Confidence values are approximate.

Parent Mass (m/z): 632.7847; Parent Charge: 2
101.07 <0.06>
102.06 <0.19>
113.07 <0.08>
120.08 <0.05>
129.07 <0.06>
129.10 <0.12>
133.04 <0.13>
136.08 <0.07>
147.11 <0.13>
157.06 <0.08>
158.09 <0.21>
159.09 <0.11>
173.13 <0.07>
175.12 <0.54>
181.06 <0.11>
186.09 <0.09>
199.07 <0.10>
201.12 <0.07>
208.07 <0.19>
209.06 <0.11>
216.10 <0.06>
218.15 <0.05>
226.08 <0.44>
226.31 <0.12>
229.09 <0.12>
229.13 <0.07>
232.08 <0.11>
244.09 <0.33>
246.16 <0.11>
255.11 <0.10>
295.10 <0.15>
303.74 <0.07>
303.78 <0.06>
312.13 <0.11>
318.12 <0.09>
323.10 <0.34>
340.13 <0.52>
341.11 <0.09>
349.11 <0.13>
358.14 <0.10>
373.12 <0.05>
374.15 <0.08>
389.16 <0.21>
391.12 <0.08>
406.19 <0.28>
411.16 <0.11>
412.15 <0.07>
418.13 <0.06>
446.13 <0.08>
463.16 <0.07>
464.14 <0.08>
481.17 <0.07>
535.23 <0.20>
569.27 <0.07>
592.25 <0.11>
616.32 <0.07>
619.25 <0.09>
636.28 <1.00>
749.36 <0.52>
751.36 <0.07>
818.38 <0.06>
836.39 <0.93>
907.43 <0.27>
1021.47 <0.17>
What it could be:
1. ENNASITEC(cam)AR, 99%
Molecular formula: C48H81N17O21S | Calculated mass: 1263.5514 Da | Mass error: +2.8 ppm | Intensity explained: 68% | Cleavages seen: 9 of 10 | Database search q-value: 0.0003 | Protein match: E3 SUMO-protein ligase RanBP2 (Nup358, A0A0B4K7J2) | Protein's organism: Drosophila melanogaster | Precursor neutral mass: 1263.555 Da | Residues the ladder does not order: E1-N2
Fragment matches:
101.07 <0.06> (?)
102.06 <0.19> (a1)
113.07 <0.08> (?)
120.08 <0.05> (?)
129.07 <0.06> (?)
129.10 <0.12> (?)
133.04 <0.13> (Imm-C(cam))
136.08 <0.07> (?)
147.11 <0.13> (?)
157.06 <0.08> (?)
158.09 <0.21> (y1-NH3)
159.09 <0.11> (?)
173.13 <0.07> (int. SI-CO)
175.12 <0.54> (y1)
181.06 <0.11> (?)
186.09 <0.09> (int. NA)
199.07 <0.10> (?)
201.12 <0.07> (int. SI)
208.07 <0.19> (?)
209.06 <0.11> (?)
216.10 <0.06> (a2)
218.15 <0.05> (?)
226.08 <0.44> (b2-H2O)
226.31 <0.12> (?)
229.09 <0.12> (int. NN)
229.13 <0.07> (y2-NH3)
232.08 <0.11> (int. C(cam)A)
244.09 <0.33> (b2)
246.16 <0.11> (y2)
255.11 <0.10> (?)
295.10 <0.15> (?)
303.74 <0.07> (?)
303.78 <0.06> (?)
312.13 <0.11> (?)
318.12 <0.09> (?)
323.10 <0.34> (?)
340.13 <0.52> (b3-H2O)
341.11 <0.09> (b3-NH3)
349.11 <0.13> (?)
358.14 <0.10> (b3)
373.12 <0.05> (?)
374.15 <0.08> (?)
389.16 <0.21> (y3-NH3)
391.12 <0.08> (?)
406.19 <0.28> (y3)
411.16 <0.11> (b4-H2O)
412.15 <0.07> (b4-NH3)
418.13 <0.06> (?)
446.13 <0.08> (?)
463.16 <0.07> (?)
464.14 <0.08> (?)
481.17 <0.07> (?)
535.23 <0.20> (y4)
569.27 <0.07> (?)
592.25 <0.11> (?)
616.32 <0.07> (?)
619.25 <0.09> (y5-NH3)
636.28 <1.00> (y5)
749.36 <0.52> (y6)
751.36 <0.07> (?)
818.38 <0.06> (y7-H2O)
836.39 <0.93> (y7)
907.43 <0.27> (y8)
1021.47 <0.17> (y9)

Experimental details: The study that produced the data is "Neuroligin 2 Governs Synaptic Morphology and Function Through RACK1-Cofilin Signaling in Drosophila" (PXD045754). Organism(s): Drosophila melanogaster. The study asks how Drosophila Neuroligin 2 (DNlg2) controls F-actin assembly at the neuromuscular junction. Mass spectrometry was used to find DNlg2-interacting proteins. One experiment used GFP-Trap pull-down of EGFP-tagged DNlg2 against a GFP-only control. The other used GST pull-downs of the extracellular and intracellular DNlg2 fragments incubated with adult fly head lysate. Sample details: extract: affinity pull-down. The peptides come from proteins digested with trypsin. Instrument and fragmentation method: Q Exactive, HCD.